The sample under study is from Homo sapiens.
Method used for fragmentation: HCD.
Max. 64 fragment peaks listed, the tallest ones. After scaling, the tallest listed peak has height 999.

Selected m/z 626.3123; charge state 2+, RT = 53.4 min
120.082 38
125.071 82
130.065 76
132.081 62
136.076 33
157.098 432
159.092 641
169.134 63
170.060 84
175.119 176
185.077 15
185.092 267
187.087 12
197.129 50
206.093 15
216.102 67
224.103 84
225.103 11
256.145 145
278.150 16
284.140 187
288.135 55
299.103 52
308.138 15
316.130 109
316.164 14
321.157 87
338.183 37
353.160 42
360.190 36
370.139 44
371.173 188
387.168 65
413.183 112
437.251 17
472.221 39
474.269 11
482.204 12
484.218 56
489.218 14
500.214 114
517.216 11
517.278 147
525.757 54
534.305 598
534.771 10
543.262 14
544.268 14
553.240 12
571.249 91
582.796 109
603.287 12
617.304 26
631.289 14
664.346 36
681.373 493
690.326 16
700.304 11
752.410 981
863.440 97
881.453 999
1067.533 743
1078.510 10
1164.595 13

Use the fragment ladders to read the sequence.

Neutral mass 1250.610 Da (precursor m/z 626.3123, 2+).

Reading the y ions from the C-terminus, with water plus a proton (19.018) as the start:
y1 175.119: +156.101 = R
y2 338.183: +163.064 = Y
y3 437.251: +99.068 = V
y4 534.305: +97.054 = P
y5 681.373: +147.068 = F
y6 752.410: +71.037 = A
y7 881.453: +129.043 = E
y8 1067.533: +186.080 = W
y9 1164.595: +97.062 = P
Mass difference, last y ion to MH+: 87.02 = S

The b series goes from the N-terminus, and its starting value is a proton (1.007):
b2 185.092: +184.085 = a gap (could be P + S, in either order)
b3 371.173: +186.081 = W
b4 500.214: +129.041 = E
b5 571.249: +71.035 = A

SPWEAFPVYR, calculated mass 1250.608 Da, is the peptide that was matched.

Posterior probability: 99%
Interpreted peaks: 881.453 y7+ | 752.410 y6+ | 1067.533 y8+ | 159.092 imm W | 534.305 y4+ | 681.373 y5+ | 157.098 a2+ | 185.092 b2+ | 371.173 b3+ | 284.140 internal-PW | 175.119 y1+ | 517.278 y4-NH3+ | 256.145 internal-PW-CO | 500.214 b4+ | 413.183 internal-PWE | 582.796 y9++ | 316.130 internal-WE | 863.440 y7-H2O+ | 571.249 b5+ | 321.157 y2-NH3+ | 387.168 internal-WEA | 169.134 internal-PV-CO | 484.218 internal-PWEA | 288.135 internal-WE-CO | 525.757 y8-NH3++ | 197.129 internal-PV | 353.160 b3-H2O+ | 472.221 a4+ | 120.082 imm F | 338.183 y2+ | 360.190 internal-PVY | 664.346 y5-NH3+ | 136.076 imm Y | 617.304 p-H2O++ | 437.251 y3+ | 316.164 internal-AFP | 631.289 internal-PWEAF | 1164.595 y9+ | 553.240 b5-H2O+ | 482.204 b4-H2O+ | 700.304 b6-H2O+